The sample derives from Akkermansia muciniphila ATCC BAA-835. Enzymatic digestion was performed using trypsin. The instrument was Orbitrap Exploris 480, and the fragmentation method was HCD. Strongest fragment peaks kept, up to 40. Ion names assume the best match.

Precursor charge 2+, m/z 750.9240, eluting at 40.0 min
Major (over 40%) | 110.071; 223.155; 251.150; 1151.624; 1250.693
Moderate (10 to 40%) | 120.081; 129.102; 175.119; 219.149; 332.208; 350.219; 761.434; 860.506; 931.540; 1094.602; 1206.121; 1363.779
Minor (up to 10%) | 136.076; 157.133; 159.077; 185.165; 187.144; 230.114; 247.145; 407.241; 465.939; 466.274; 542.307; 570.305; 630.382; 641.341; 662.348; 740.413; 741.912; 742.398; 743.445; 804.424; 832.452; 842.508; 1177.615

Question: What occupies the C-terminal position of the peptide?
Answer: Arginine, written R.

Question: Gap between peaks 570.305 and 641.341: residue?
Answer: Observed 71.036, residue mass 71.037, matched to alanine (A).

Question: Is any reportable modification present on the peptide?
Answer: The answer is no.

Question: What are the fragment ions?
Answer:
| m/z | ion |
|---|---|
| 110.071 | imm. H |
| 136.076 | imm. Y |
| 159.077 | int(AS) |
| 175.119 | y1+ |
| 223.155 | a2+ |
| 251.150 | b2+ |
| 332.208 | b3-H2O+ |
| 350.219 | b3+ |
| 407.241 | b4+ |
| 466.274 | y9++ |
| 542.307 | a5+ |
| 570.305 | b5+ |
| 641.341 | b6+ |
| 740.413 | b7+ |
| 741.912 | parent-H2O++ |
| 761.434 | y7+ |
| 860.506 | y8+ |
| 931.540 | y9+ |
| 1094.602 | y10+ |
| 1151.624 | y11+ |
| 1250.693 | y12+ |
| 1363.779 | y13+ |

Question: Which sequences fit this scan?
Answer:
#1 HLVGYAVMASILAR, probability 99%

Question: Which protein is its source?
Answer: Phosphate acyltransferase (plsX, B2UMF9), residues 153 to 166.

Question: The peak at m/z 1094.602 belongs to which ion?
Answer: The ion y10+ gives the peak at m/z 1094.602; it corresponds to the last 10 residues (YAVMASILAR), charge 1+.

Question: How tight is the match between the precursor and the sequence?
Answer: Using the theoretical m/z of 750.9214, one obtains an error of +3.5 ppm.